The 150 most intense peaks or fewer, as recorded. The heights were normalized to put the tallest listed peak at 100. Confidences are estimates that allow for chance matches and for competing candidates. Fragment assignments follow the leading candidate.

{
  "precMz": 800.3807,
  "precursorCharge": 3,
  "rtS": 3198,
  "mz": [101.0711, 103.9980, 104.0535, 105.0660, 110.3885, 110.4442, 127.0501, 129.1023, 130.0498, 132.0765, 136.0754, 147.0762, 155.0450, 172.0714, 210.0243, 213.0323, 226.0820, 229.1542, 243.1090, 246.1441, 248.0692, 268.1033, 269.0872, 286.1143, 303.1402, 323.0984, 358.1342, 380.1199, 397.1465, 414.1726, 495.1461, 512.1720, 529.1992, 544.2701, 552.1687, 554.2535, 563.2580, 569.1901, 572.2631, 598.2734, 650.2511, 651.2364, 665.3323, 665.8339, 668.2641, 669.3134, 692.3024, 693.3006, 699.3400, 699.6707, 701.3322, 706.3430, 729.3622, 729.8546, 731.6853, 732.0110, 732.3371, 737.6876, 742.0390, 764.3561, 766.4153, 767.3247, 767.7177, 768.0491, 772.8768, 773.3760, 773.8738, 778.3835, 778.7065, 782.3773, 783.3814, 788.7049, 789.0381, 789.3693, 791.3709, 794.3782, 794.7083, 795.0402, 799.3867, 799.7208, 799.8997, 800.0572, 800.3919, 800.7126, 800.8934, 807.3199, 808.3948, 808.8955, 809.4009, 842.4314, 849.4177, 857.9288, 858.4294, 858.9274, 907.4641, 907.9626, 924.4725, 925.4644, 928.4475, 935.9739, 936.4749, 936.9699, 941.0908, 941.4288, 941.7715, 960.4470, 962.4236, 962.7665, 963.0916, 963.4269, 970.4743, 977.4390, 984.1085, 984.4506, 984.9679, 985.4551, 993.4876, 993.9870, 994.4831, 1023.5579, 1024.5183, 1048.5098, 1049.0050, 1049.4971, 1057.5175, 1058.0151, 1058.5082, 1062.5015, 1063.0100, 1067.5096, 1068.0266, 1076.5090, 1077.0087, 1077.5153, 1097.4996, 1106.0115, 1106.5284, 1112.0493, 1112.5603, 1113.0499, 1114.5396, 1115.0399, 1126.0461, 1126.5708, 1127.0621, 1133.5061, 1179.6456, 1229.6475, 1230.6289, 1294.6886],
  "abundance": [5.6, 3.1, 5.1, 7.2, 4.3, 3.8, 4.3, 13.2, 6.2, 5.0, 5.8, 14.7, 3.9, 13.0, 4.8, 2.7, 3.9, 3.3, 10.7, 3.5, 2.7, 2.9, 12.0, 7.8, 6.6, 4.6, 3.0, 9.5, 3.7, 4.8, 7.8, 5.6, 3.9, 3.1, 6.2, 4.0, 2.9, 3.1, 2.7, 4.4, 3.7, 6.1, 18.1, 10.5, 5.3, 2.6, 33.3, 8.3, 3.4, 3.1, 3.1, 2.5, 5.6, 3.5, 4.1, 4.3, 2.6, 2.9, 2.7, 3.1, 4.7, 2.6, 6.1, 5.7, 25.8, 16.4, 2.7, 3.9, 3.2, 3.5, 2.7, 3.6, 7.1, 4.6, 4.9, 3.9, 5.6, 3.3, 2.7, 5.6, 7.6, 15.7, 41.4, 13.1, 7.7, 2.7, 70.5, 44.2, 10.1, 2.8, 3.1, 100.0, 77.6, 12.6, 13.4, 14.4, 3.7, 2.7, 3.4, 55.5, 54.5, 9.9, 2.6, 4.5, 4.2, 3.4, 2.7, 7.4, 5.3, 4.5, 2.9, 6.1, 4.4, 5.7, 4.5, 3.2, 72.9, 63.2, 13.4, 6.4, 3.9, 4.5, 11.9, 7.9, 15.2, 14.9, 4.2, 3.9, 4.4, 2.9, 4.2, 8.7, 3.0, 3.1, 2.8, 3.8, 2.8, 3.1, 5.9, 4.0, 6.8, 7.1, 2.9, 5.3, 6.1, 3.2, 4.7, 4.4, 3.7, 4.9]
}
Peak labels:
ion	m/z
Imm-Q	101.0711
Imm-M	104.0535
b2-NH3+	155.0450
b2+	172.0714
int NQ	243.1090
b3-H2O+	268.1033
b3-NH3+	269.0872
b3+	286.1143
int NQD	358.1342
b4-NH3+	397.1465
b4+	414.1726
b5-NH3+	512.1720
b5+	529.1992
y4+	563.2580
b6-NH3+	569.1901
y11++	665.3323
y11++ isotope	665.8339
b7-NH3+	668.2641
y5+	692.3024
y5+ isotope	693.3006
y12++	729.3622
y13-NH3++	764.3561
b8-NH3+	767.3247
y13++	772.8768
y13++ isotope	773.3760
y13++ 2nd isotope	773.8738
precursor-H2O+++	794.3782
precursor-H2O+++ isotope	794.7083
precursor-H2O+++ 2nd isotope	795.0402
y14++	808.3948
y14++ isotope	808.8955
y14++ 2nd isotope	809.4009
y15-NH3++	849.4177
y15++	857.9288
y15++ isotope	858.4294
y15++ 2nd isotope	858.9274
y16++	907.4641
y16++ isotope	907.9626
y17++	935.9739
y17++ isotope	936.4749
y17++ 2nd isotope	936.9699
y18-NH3++	984.9679
y18++	993.4876
y18++ isotope	993.9870
y18++ 2nd isotope	994.4831
y19-H2O++	1048.5098
y19-NH3++	1049.0050
y19++	1057.5175
y19++ isotope	1058.0151
y19++ 2nd isotope	1058.5082
y20++	1114.5396
y20++ isotope	1115.0399
Proposed sequence: GNNQDGVVASQPARVVDEREQM
How sure: 98%
Lower-ranked matches: n/a
Mods: none; Formula: C96H159N33O37S; Theoretical neutral mass: 2398.1295 Da; Precursor error: -3.9 ppm; Share of listed intensity explained: 65%; Bond coverage: 12 of 21; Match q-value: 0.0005; Neutral mass: 2398.120 Da

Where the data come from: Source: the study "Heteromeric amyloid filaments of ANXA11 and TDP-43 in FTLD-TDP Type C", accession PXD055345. Taxonomy: Homo sapiens. Cleavage enzyme: chymotrypsin. Data were collected with HCD fragmentation on Q Exactive Plus.